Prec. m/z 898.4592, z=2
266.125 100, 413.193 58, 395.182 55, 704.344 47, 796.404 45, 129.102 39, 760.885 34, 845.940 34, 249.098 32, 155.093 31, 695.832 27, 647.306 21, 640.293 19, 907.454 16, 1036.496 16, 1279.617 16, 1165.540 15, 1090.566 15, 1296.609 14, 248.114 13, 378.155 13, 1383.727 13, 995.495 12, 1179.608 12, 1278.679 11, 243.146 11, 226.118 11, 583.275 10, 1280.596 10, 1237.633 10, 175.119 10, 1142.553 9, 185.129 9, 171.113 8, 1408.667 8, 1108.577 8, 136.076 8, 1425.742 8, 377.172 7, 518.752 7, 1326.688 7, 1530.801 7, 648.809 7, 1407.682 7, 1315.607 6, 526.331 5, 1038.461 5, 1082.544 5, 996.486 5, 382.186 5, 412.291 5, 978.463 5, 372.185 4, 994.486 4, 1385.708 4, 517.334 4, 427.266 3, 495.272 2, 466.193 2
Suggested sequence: HQFPHFLEENKIAVS 99%
Modifications: none | Theoretical neutral mass: 1794.9053 Da | Stretches of unproven order: H1-Q2, P4-H5, F6-L7
Explained peaks:
266.125 100 b2, 413.193 58 b3, 395.182 55 b3-H2O, 704.344 47 b11++, 796.404 45 b13++, 129.102 39 ?, 760.885 34 b12++, 845.940 34 b14++, 249.098 32 b2-NH3, 155.093 31 ?, 695.832 27 b11-NH3++, 647.306 21 b5, 640.293 19 b10++, 907.454 16 b7, 1036.496 16 b8, 1279.617 16 ?, 1165.540 15 b9, 1090.566 15 ?, 1296.609 14 ?, 248.114 13 b2-H2O, 378.155 13 ?, 1383.727 13 y12, 995.495 12 ?, 1179.608 12 ?, 1278.679 11 ?, 243.146 11 NK internal, 226.118 11 ?, 583.275 10 b9++, 1280.596 10 ?, 1237.633 10 ?, 175.119 10 ?, 1142.553 9 ?, 185.129 9 IA internal, 171.113 8 AV internal, 1408.667 8 ?, 1108.577 8 ?, 136.076 8 ?, 1425.742 8 ?, 377.172 7 ?, 518.752 7 b8++, 1326.688 7 ?, 1530.801 7 y13, 648.809 7 ?, 1407.682 7 b11, 1315.607 6 ?, 526.331 5 ?, 1038.461 5 ?, 1082.544 5 ?, 996.486 5 ?, 382.186 5 FPH internal, 412.291 5 KIAV internal, 978.463 5 ?, 372.185 4 ENK internal, 994.486 4 ?, 1385.708 4 ?, 517.334 4 y5, 427.266 3 NKIA internal, 495.272 2 PHFL internal, 466.193 2 ?

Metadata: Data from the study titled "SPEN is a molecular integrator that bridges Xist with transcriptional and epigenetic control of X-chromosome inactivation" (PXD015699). organism=Mus musculus. The sample: material: nuclear extract; extract: GFP-trap immunoprecipitate. Peptides were produced with trypsin as the protease. Recorded with HCD fragmentation (instrument: Q Exactive HF-X).